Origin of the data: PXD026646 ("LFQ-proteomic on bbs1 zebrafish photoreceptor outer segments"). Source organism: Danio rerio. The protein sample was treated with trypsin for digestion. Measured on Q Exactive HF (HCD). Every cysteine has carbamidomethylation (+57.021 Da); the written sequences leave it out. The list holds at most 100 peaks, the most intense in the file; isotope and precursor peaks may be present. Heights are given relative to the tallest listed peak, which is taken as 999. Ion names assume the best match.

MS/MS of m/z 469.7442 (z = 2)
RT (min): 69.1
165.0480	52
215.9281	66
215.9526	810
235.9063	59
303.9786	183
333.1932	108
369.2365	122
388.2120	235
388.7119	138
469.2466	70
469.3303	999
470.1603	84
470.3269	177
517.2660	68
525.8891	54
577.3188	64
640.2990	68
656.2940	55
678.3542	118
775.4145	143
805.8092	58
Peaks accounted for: 333.1932: y2, 388.2120: y6²⁺, 388.7119: y6²⁺+i, 577.3188: y4, 678.3542: y5, 775.4145: y6
Best candidate: YPTMLWK
Conf.: 99%
PTMs: none | Chemical formula: C46H67N9O10S | Theoretical neutral mass: 937.4732 Da | Cleavages seen: 4 of 6 | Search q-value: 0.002 | Measured neutral mass: 937.474 Da | Order taken from the database: M4-L5, W6-K7